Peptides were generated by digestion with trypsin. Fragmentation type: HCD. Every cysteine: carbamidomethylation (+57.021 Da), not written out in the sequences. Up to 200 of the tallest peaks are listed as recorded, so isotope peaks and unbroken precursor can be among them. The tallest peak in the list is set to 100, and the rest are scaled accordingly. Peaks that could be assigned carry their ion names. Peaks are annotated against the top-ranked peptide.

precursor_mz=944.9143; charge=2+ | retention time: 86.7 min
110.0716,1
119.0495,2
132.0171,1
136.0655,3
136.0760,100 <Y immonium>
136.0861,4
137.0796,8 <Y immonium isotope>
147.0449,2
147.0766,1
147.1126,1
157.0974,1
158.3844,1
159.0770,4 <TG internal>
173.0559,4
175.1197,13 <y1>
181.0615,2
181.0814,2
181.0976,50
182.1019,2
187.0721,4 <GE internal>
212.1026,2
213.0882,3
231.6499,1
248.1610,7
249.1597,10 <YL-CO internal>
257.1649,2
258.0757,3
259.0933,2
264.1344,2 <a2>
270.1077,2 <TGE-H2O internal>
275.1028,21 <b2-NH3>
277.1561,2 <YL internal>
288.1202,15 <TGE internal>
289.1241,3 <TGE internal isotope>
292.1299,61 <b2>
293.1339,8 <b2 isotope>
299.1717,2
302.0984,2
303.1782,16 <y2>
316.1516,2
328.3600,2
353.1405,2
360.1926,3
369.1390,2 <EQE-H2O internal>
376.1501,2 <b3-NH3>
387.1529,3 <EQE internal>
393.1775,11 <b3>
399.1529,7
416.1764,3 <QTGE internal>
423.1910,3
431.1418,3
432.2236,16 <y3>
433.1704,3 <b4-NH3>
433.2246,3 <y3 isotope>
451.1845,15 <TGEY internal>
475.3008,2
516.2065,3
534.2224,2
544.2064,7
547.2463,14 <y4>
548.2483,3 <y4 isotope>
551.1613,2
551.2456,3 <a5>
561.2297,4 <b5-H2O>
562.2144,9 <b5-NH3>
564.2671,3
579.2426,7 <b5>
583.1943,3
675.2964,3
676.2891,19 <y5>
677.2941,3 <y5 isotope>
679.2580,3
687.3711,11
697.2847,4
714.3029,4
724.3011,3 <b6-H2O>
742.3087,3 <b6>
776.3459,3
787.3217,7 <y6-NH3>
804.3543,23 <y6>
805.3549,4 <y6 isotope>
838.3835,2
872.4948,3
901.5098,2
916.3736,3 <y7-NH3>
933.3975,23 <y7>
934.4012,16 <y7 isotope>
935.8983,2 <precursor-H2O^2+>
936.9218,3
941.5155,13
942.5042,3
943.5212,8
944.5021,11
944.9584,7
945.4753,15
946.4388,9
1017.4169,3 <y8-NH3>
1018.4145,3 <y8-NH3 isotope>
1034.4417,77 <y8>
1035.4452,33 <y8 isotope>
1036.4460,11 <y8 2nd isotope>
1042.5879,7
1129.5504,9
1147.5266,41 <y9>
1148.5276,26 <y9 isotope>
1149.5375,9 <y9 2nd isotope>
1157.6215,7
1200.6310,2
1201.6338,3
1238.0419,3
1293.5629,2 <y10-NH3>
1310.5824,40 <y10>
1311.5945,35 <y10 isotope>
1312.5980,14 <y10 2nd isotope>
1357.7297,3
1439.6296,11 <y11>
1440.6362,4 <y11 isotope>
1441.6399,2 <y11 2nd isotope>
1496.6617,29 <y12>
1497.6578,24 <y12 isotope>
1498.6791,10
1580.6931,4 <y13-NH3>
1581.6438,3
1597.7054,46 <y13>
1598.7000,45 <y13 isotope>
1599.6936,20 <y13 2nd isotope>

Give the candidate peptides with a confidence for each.
YQTGEYLTEQEDEQR [99%]

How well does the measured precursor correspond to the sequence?
Expected m/z 944.9134; deviation +0.9 ppm.

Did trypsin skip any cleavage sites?
It has none.

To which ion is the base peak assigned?
That peak, m/z 136.0760, is Y immonium: the immonium ion of tyrosine.

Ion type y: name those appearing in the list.
y1, y2, y3, y4, y5, y6, y7, y8, y9, y10, y11, y12 and y13.